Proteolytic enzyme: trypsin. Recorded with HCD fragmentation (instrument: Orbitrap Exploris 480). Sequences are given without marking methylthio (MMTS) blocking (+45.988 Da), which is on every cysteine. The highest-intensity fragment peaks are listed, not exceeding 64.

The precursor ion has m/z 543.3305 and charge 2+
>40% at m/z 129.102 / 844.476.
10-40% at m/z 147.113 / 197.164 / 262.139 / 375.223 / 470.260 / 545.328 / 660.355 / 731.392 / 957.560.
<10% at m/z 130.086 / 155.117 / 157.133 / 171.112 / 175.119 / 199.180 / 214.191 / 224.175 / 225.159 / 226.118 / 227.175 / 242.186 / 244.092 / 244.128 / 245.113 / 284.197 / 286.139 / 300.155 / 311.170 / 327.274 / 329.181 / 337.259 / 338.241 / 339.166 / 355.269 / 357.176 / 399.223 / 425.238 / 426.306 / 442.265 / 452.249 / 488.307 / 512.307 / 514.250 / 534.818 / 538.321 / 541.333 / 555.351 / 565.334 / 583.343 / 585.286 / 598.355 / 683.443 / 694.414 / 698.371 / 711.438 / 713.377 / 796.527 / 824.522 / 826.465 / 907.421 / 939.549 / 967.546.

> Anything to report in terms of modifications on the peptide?
The answer is no.

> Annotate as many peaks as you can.
147.113 (y1), 262.139 (y2), 375.223 (y3), 488.307 (y4), 545.328 (y5), 660.355 (y6), 731.392 (y7), 844.476 (y8), 957.560 (y9), 242.186 (b2), 355.269 (b3), 426.306 (b4), 541.333 (b5), 598.355 (b6), 711.438 (b7), 824.522 (b8), 939.549 (b9), 129.102 (y1-H2O), 130.086 (y1-NH3), 244.128 (y2-H2O), 245.113 (y2-NH3), 713.377 (y7-H2O), 826.465 (y8-H2O), 224.175 (b2-H2O), 225.159 (b2-NH3), 337.259 (b3-H2O), 338.241 (b3-NH3), 694.414 (b7-NH3), 214.191 (a2), 327.274 (a3), 683.443 (a7), 796.527 (a8), 534.818 (prec-NH3^2), 171.112 (internal GL), 199.180 (internal LI-CO), 227.175 (internal LI), 244.092 (internal ADG), 284.197 (internal GLL), 286.139 (internal DGL), 300.155 (internal IAD), 357.176 (internal IADG), 399.223 (internal DGLL)

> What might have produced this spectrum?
{"KLIADGLLDK": "99%"}

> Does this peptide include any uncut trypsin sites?
After K1; 1 in total.

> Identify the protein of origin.
Uncharacterized protein (AXG93_4486s1110, A0A176W938), residues 359 to 368; the same sequence is also encoded elsewhere (other genes: 1).